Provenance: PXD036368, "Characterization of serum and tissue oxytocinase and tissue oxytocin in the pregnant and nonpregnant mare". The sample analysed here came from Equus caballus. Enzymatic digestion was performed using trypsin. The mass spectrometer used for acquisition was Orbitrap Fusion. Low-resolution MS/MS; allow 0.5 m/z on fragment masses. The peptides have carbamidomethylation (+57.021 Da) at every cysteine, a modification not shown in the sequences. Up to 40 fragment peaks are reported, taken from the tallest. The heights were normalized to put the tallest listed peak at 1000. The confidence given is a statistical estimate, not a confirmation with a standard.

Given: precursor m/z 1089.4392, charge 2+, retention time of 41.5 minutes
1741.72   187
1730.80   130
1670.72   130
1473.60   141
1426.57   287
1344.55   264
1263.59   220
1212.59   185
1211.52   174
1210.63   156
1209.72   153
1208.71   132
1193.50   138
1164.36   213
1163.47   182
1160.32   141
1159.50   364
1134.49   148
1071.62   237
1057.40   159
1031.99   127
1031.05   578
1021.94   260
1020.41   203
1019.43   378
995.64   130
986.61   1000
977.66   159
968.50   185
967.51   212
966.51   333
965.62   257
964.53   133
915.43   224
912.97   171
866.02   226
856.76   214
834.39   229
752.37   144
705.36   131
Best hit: AIFDEEEGQDEYDEATM(ox)AV (90%)
Modified residues: oxidation on M17
Formula: C91H132N20O40S
Theoretical neutral mass: 2176.8630 Da
Share of listed intensity explained: 35%
Backbone bonds with an ion: 8 of 18
From protein: Anion exchange protein (SLC4A1, Q2Z1P9)
Location: 916-934
Organism: Equus caballus
Neutral mass: 2176.864 Da
Residues the ladder does not order: A1-E6, G8-Q9, D13-E14, T16-V19
Matched peaks: y(7) = 752.37, y(8) = 915.43, y(10) = 1159.50, y(12) = 1344.55, y(13) = 1473.60, b(6) = 705.36, b(7) = 834.39, b(9) = 1019.43, b(10) = 1134.49, b(11) = 1263.59, b(12) = 1426.57, b(14) = 1670.72, b(15) = 1741.72, b(9)+i = 1020.41, y(10)+i = 1160.32